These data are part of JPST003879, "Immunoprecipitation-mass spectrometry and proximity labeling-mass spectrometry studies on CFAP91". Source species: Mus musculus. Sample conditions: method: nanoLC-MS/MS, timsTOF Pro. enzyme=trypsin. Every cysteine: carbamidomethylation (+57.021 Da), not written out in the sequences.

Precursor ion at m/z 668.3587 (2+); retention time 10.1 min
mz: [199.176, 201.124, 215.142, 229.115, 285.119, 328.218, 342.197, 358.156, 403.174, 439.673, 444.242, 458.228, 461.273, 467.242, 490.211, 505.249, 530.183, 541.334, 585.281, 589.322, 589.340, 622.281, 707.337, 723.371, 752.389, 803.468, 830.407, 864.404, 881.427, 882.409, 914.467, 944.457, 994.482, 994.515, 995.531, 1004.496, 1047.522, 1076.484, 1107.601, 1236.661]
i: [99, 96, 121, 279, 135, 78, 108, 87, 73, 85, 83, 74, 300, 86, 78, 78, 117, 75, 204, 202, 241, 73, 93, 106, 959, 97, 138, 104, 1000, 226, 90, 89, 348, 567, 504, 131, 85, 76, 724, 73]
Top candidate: VELIEYQSNIK
Estimated confidence: secure
Could also be: none close
Modified residues: none
Chemical formula: C60H98N14O20
Precursor mass error: -4.0 ppm
Matched intensity: 56%
Bond coverage: 7 of 10
Observed mass: 1334.703 Da
Order not shown by the fragments: S8-K11
Matched peaks: y7 = 881.427, y6 = 752.389, y9 = 1107.601, y8 = 994.515, y4 = 461.273, b2 = 229.115, y5 = 589.322, b3 = 342.197, y7-17 = 864.404, a2 = 201.124, b8-18 = 944.457, y4-17 = 444.242, y10 = 1236.661